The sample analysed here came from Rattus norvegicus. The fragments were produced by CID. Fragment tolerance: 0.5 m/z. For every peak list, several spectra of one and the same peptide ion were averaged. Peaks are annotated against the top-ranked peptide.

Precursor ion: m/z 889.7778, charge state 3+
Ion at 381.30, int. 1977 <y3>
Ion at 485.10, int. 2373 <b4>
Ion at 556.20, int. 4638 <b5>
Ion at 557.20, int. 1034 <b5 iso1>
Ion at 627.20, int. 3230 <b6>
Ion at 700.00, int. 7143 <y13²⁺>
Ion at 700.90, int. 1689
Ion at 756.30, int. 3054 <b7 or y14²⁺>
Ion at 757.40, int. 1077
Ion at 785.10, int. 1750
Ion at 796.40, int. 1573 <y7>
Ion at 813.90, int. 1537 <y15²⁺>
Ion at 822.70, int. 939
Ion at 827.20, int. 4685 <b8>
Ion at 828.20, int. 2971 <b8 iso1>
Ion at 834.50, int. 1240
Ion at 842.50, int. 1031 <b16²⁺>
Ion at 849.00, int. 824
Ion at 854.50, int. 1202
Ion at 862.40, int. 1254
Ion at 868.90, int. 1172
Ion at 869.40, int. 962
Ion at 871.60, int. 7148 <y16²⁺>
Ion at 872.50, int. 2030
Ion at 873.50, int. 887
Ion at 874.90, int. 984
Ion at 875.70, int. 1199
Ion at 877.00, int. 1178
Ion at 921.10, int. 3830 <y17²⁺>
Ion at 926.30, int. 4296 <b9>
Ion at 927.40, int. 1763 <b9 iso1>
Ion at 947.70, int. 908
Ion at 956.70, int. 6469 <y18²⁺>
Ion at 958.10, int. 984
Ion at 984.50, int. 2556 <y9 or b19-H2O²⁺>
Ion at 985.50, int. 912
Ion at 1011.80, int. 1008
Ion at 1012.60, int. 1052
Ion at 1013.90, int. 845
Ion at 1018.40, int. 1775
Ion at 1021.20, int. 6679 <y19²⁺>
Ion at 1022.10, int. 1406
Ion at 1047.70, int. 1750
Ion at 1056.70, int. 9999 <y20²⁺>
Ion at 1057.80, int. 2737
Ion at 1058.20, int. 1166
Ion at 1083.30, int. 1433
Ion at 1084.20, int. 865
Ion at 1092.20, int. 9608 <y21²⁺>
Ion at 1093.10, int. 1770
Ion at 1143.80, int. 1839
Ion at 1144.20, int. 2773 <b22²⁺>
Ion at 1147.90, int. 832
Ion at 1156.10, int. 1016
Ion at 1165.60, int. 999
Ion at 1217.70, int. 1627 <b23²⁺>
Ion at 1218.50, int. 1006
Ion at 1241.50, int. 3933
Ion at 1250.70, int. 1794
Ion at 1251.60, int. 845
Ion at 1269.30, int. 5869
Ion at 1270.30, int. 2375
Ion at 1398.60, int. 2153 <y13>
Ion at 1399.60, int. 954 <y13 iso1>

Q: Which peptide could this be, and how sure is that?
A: Q[Gln->pyro-Glu]FLLAAEAVDDIPFGITSNSDVFSK (0.99)

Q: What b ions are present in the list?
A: b4, b5, b6, b8, b9, b16, b22 and b23.

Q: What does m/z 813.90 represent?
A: The peak at m/z 813.90 comes from y15²⁺, that is, the last 15 residues (DIPFGITSNSDVFSK), charge 2+.

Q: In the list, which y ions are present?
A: y3, y7, y13, y15, y16, y17, y18, y19, y20 and y21.

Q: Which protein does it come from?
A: Protein disulfide-isomerase (P4hb, P04785), residues 173 to 197.